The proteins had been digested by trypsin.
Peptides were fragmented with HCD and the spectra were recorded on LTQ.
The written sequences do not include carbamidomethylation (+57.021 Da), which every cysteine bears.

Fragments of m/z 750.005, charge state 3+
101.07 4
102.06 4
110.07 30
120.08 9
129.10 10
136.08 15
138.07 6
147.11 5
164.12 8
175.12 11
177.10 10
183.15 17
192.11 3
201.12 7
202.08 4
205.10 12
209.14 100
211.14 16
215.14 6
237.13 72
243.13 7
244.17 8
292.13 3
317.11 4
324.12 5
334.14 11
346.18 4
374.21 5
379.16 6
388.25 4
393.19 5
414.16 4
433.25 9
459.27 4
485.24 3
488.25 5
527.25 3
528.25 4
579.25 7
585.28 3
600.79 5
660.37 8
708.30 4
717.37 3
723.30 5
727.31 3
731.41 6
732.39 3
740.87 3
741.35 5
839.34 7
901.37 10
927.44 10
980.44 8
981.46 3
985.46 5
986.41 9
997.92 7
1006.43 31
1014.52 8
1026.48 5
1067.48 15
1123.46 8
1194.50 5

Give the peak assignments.
175.12 y1; 393.19 y3; 579.25 y5; 708.30 y6; 839.34 y7; 986.41 y8; 1123.46 y9; 1194.50 y10; 901.37 y15++; 1006.43 y17++; 237.13 b2; 997.92 y17-NH3++; 209.14 a2; 183.15 internal PI-CO; 202.08 internal NS; 211.14 internal PI; 374.21 internal PIY; 488.25 internal PIYN; 102.06 E immonium; 110.07 H immonium; 120.08 F immonium; 136.08 Y immonium

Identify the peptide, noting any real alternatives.
1. HVPIYNSNEAHFMEGESMR - 99%